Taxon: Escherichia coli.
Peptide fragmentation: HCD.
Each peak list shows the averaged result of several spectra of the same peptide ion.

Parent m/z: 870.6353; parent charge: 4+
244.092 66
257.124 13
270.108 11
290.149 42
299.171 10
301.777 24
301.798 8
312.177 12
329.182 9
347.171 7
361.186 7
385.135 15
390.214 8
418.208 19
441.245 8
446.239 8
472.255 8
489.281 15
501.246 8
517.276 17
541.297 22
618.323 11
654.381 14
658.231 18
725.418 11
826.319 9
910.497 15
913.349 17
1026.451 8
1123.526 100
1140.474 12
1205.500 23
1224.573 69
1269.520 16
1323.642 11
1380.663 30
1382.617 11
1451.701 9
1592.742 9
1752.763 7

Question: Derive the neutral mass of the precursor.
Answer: In daltons, 3478.512, from (m/z − 1.00728) × 4.

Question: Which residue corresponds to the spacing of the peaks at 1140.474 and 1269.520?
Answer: The gap is 129.046, which matches glutamate (E), residue mass 129.043.

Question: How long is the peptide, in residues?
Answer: It contains 31 residues.

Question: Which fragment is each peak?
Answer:
244.092: b2
257.124: ANA internal
270.108: PGD internal
299.171: LAN internal
312.177: y2
329.182: a3
385.135: PGDD internal
541.297: b5
654.381: b6
725.418: b7
826.319: y6
910.497: b9
913.349: y7
1140.474: y9
1205.500: y21++
1269.520: y10
1592.742: y13
1752.763: y14

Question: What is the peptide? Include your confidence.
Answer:
1) DQLLALANAC[Carbamidomethyl]PGDDSADC[Carbamidomethyl]PIIENLSGC[Carbamidomethyl]C[Carbamidomethyl]HHR	99%